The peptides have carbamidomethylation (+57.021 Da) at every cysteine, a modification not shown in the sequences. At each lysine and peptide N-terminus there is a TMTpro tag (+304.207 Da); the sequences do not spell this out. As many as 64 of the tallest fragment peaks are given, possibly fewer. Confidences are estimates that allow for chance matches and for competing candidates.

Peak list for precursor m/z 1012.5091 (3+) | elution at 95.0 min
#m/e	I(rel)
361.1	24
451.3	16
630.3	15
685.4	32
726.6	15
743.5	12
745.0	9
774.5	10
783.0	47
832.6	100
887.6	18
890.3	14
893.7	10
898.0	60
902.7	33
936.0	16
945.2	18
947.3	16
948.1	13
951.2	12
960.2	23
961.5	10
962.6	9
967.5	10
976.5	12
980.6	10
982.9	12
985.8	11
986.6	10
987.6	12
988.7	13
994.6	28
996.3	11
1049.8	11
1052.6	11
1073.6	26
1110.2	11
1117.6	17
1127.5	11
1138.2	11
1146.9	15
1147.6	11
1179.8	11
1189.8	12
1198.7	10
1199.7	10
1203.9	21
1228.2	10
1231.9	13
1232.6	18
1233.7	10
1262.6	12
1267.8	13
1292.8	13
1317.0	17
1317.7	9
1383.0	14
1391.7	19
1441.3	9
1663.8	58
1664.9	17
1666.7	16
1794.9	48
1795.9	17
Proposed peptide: LLESLQEN(+0.98)HFQEDEQFLGAVMPR
Est. probability: 98%
Lower-ranked matches: none
Formula: C128[13C]7H208N32[15N]2O43S
Matched intensity: 44%
Bonds covered: 13 of 22
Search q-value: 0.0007
Protein match: Selenide, water dikinase 1 (SEPHS1, P49903)
Residues: 41-63
Precursor neutral mass: 3034.505 Da
Order not shown by the fragments: L1-Q6, F10-Q11, E14-Q15, G18-A19, P22-R23
Peak annotations: y6 (630.3), b9++ (685.4), y7 (743.5), a5 (832.6), b12++ (887.6), y8 (890.3), y15++ (902.7), b13-H2O++ (936.0), b13++ (945.2), y16++ (960.2), b6 (988.7), b15++ (1073.6), b7 (1117.6), b16-H2O++ (1138.2), b16++ (1146.9), y10 (1147.6), b17++ (1203.9), b8 (1232.6), b8 isotope (1233.7), y11 (1262.6), b19++ (1267.8), b20++ (1317.0), b21++ (1383.0), y12 (1391.7), y14 (1666.7)

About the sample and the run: The origin of the sample is Homo sapiens. Enzyme used for proteolysis: trypsin. The mass spectrometer used was Orbitrap Eclipse, with CID as the fragmentation method. Low-resolution MS/MS; allow 0.5 m/z on fragment masses.